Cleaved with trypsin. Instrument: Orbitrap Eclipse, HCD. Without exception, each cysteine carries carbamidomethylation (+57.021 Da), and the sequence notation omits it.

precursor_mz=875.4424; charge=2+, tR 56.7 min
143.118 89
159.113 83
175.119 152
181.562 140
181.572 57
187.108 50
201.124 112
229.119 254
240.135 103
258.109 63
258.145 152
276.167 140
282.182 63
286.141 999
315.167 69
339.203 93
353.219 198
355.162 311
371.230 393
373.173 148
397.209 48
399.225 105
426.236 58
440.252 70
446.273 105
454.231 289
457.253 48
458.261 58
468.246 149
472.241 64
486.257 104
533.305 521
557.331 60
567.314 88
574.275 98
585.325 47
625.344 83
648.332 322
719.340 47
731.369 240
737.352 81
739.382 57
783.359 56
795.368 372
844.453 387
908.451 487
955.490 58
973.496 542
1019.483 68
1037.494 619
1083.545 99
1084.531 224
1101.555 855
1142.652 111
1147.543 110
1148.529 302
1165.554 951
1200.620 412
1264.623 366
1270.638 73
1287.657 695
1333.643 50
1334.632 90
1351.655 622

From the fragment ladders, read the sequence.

A neutral mass of 1748.870 Da follows from the precursor at m/z 875.4424 with charge 2+.

We read the y series from the C-terminus, starting from water plus a proton (19.018):
y1 175.119: +156.101 = R
y2 276.167: +101.048 = T
y? 446.273: +170.106 = a gap, perhaps A + V, or G + L/I
y? 533.305: +87.032 = S
y? 648.332: +115.027 = D
y? 795.368: +147.036 = M(+15.99)
y? 908.451: +113.083 = L/I
y? 1037.494: +129.043 = E
y? 1165.554: +128.060 = Q
y? 1264.623: +99.069 = V
y? 1351.655: +87.032 = S
MH+ - last y ion: 398.22 = an unresolved gap

b ions in order from the N-terminus, measured from a proton (1.007):
b2 229.119: +228.112 = a gap, perhaps D + L/I, or E + V, or M + P
b3 286.141: +57.022 = G
b4 399.225: +113.084 = L/I
b5 486.257: +87.032 = S
b6 585.325: +99.068 = V

Sequence with mass gaps: [gap 228.112]GLSVQELM(ox)DS[gap 170.106]TR. Each L may be isoleucine.

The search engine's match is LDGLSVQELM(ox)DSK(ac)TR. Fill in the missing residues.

228.112 Da is LD, whose residues add up to 228.111.
170.106 Da is K(ac), whose residues add up to 170.106.
Its calculated mass is 1748.861 Da, and the precursor gives 1748.870.

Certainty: very high, 99%
Fragment ions:
286.141: b3
1165.554: y9
1101.555: y9-CH4SO
1287.657: y11-CH4SO
1351.655: y11
1037.494: y8
973.496: y8-CH4SO
533.305: y4
908.451: y7
1200.620: y10-CH4SO
371.230: a4
844.453: y7-CH4SO
795.368: y6
1264.623: y10
648.332: y5
355.162: internal DSK(ac)-H2O
1148.529: y9-NH3
229.119: b2
731.369: y6-CH4SO
1084.531: b10-H2O
175.119: y1
258.145: a3
468.246: b5-H2O
373.173: internal DSK(ac)
276.167: y2
201.124: a2
1147.543: y9-H2O
446.273: y3
399.225: b4
486.257: b5
574.275: y9-H2O²⁺
1334.632: y11-NH3
143.118: K(ac) immonium
567.314: b6-H2O
159.113: internal SV-CO
315.167: internal SVQ
1019.483: y8-H2O
258.109: internal QE
557.331: a6
458.261: a5
187.108: internal SV
1333.643: y11-H2O
585.325: b6